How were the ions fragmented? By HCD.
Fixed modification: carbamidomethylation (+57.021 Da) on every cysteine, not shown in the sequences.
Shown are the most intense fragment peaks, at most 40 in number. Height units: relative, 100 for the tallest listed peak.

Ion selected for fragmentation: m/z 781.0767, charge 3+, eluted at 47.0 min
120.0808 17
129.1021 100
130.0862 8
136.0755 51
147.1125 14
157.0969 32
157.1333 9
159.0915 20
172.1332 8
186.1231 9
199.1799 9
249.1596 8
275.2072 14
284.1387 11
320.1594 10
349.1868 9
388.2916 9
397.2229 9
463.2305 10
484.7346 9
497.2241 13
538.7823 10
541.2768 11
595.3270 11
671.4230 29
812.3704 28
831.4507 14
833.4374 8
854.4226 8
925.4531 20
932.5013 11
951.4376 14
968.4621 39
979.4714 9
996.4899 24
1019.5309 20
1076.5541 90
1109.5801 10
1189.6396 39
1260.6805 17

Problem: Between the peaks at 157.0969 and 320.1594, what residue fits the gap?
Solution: Spacing 163.0625 -> tyrosine (Y), residue mass 163.0633.

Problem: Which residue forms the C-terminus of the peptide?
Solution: Lysine, symbol K.

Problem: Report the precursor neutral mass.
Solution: 2340.208 Da, from (m/z − 1.00728) × 3.

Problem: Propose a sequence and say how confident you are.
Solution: (carb)-IYGKWYNLAIGSTCPWLKK - very strong

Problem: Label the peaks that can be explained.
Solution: y1 +K at 147.1125; y2 +K at 275.2072; y3 +L at 388.2916; y5 +PW at 671.4230; y6 +C at 831.4507; y7 +T at 932.5013; y8 +S at 1019.5309; y9 +G at 1076.5541; y9++ at 538.7823; y10 +I at 1189.6396; y10++ at 595.3270; y11 +A at 1260.6805; b1 +(carb)-I at 157.0969; b2 +Y at 320.1594; b6 at 854.4226; b7 +N at 968.4621; b7++ at 484.7346; b8++ +L at 541.2768; y1-NH3 at 130.0862; b7-NH3 at 951.4376; a1 at 129.1021; a3 at 349.1868; internal GK at 186.1231; internal PW at 284.1387; internal PWL at 397.2229; immonium Y at 136.0755; immonium W at 159.0915